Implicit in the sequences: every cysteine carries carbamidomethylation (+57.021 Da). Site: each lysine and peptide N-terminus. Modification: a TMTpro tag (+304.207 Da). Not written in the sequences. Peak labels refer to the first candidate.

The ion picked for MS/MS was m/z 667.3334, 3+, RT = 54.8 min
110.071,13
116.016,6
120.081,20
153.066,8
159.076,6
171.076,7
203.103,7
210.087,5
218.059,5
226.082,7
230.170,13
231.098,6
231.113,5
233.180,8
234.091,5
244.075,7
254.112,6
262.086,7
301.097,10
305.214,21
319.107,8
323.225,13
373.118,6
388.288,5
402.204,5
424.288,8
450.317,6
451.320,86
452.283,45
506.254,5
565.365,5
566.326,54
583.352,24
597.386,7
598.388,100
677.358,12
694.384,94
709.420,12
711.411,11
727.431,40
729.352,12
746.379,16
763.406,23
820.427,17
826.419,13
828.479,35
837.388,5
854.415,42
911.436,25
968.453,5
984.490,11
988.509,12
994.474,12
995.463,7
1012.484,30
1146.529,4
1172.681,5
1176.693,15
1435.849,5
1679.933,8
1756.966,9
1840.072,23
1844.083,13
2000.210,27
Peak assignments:
| m/z | ion |
|---|---|
| 451.320 | y1 |
| 598.388 | y2 |
| 727.431 | y3 |
| 828.479 | y4 |
| 988.509 | y5 |
| 452.283 | b1 |
| 566.326 | b2 |
| 694.384 | b3 |
| 854.415 | b4 |
| 911.436 | b5 |
| 1012.484 | b6 |
| 709.420 | y3-H2O |
| 677.358 | b3-NH3 |
| 837.388 | b4-NH3 |
| 994.474 | b6-H2O |
| 995.463 | b6-NH3 |
| 424.288 | a1 |
| 826.419 | a4 |
| 984.490 | a6 |
| 159.076 | int GT |
| 203.103 | int TE-CO |
| 218.059 | int CG |
| 231.098 | int TE |
| 234.091 | int TC-CO |
| 244.075 | int TC-H2O |
| 262.086 | int TC |
| 301.097 | int CGT-H2O |
| 319.107 | int CGT |
| 120.081 | imm F |
| 305.214 | tag ion |
Match: FNQCGTCTEFK
P(correct): 0.99
Other contenders: none in contention
Intensity explained: 68%; Cleavages seen: 10 of 10; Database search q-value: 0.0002; Protein: Cathepsin Z (Ctsz, Q9R1T3); Location: 169-179; Species: Rattus norvegicus; Residues the ladder does not order: none

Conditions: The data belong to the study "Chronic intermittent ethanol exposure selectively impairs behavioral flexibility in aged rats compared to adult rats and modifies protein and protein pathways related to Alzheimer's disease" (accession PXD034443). Source organism: Rattus norvegicus. The digestion used trypsin. The mass spectrometer was Q Exactive HF.